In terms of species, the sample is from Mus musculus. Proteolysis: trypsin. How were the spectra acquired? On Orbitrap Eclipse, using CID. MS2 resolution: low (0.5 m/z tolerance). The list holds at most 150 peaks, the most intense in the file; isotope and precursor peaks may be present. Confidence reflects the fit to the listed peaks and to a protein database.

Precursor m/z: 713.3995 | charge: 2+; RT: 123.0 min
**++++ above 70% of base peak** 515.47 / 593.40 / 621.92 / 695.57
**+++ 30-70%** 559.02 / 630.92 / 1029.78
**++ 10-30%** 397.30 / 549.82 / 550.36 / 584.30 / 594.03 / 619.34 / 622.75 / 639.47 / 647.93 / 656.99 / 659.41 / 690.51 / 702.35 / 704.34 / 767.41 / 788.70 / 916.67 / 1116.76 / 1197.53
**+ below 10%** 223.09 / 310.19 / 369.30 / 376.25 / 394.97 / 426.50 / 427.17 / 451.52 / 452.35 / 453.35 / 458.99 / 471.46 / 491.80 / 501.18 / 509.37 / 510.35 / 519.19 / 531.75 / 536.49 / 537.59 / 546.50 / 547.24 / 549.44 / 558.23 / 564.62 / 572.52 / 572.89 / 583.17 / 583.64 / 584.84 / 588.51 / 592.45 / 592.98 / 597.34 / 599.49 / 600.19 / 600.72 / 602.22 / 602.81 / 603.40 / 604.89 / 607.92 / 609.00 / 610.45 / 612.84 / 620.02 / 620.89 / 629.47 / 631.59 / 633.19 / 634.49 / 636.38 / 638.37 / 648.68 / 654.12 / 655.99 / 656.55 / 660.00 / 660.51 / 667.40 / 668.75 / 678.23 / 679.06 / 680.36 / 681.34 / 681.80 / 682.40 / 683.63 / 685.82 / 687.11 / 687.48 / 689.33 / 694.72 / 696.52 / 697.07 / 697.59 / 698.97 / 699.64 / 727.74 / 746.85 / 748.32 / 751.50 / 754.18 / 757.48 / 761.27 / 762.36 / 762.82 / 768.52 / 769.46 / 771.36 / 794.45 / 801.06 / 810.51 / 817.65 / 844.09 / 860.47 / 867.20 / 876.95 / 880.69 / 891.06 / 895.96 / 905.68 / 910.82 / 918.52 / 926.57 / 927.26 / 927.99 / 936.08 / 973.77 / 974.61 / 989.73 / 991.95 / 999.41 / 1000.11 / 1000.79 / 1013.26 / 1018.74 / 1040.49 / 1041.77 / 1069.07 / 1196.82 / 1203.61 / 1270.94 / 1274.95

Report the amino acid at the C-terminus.
Phenylalanine, symbol F.

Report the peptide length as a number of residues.
The peptide is 10 residues long.

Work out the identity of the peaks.
310.19 y3 +SGF | 397.30 y4 +S | 510.35 y5 +L | 638.37 y6 +Q | 767.41 y7 +E | 546.50 b2 +(+304.21)-QI | 659.41 b3 +I | 788.70 b4 +E | 916.67 b5 +Q | 1029.78 b6 +L | 1116.76 b7 +S | 631.59 a3 | 704.34 parent-H2O++ | 768.52 y7 isotope

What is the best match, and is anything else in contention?
(+304.21)-QIIEQLSSGF
Estimated probability: 0.99
Competing matches: none found

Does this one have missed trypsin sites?
No, none.

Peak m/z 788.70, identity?
For m/z 788.70, the assignment is b4: the first 4 residues (QIIE), charge 1+.

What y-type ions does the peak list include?
y3, y4, y5, y6 and y7.

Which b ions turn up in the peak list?
b2, b3, b4, b5, b6 and b7.